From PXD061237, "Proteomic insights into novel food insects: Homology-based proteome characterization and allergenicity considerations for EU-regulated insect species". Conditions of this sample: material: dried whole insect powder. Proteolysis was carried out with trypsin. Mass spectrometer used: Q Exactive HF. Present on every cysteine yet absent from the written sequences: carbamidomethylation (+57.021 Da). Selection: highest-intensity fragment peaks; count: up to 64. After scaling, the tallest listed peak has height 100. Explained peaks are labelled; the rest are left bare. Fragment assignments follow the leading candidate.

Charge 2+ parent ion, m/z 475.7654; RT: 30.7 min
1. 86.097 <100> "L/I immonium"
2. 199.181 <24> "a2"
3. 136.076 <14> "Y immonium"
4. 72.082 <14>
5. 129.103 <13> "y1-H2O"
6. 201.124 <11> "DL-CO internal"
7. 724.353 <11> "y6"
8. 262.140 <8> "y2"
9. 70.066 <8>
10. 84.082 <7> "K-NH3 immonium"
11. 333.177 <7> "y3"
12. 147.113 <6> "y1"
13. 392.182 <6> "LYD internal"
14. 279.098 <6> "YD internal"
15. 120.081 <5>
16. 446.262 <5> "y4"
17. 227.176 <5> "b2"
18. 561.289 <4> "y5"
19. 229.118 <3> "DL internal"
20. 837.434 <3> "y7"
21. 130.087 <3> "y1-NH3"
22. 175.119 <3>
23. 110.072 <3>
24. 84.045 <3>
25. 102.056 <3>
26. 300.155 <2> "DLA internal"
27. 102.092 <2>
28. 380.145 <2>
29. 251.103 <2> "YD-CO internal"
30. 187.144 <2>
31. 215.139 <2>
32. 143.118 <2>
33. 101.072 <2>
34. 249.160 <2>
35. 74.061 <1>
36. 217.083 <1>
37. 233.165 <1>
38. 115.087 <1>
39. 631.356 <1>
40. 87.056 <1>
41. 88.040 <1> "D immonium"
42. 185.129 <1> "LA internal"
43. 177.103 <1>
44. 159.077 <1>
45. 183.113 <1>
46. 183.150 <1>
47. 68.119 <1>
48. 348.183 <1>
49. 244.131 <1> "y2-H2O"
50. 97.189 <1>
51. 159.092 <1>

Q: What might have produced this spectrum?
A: LLYDLADK, very strong

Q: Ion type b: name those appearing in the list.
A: b2.